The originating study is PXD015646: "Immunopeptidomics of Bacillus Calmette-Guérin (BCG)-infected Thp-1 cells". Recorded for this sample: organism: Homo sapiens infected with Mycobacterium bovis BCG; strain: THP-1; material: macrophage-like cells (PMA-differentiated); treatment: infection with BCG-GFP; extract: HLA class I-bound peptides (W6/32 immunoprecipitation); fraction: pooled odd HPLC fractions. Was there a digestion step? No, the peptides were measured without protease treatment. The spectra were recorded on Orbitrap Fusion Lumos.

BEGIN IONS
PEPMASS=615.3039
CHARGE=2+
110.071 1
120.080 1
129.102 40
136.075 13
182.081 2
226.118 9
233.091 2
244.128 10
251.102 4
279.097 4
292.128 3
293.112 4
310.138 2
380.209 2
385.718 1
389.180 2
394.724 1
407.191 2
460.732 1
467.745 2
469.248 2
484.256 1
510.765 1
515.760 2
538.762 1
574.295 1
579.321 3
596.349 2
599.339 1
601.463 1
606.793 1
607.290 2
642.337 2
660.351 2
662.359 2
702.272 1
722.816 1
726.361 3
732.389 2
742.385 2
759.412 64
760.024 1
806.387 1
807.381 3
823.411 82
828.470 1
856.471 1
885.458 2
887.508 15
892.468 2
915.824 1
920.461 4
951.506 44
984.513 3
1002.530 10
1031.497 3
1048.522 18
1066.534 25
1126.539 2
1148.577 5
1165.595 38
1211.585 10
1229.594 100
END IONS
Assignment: YDKPM[+15.9949]RIQY
How sure: 99%
Chemical formula: C55H84N14O16S; Precursor error: +1.8 ppm; Intensity explained: 74%; Bonds covered: 8 of 8; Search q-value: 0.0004; Source protein: U1 small nuclear ribonucleoprotein A (SNRPA, P09012); Measured neutral mass: 1228.593 Da; Stretches of unproven order: none
Peak assignments:
182.081 y1
310.138 y2
579.321 y4
726.361 y5
823.411 y6
951.506 y7
1066.534 y8
279.097 b2
407.191 b3
807.381 b6
920.461 b7
460.732 b7 2+
1048.522 b8
292.128 y2-H2O
293.112 y2-NH3
662.359 y5-CH4SO
759.412 y6-CH4SO
806.387 y6-NH3
887.508 y7-CH4SO
467.745 y7-NH3 2+
1002.530 y8-CH4SO
389.180 b3-H2O
856.471 b7-CH4SO
1031.497 b8-NH3
515.760 b8-H2O 2+
251.102 a2
892.468 a7
606.793 parent-NH3 2+
1229.594 parent
642.337 internal-PM[+15.9949]RIQ
136.075 Y immonium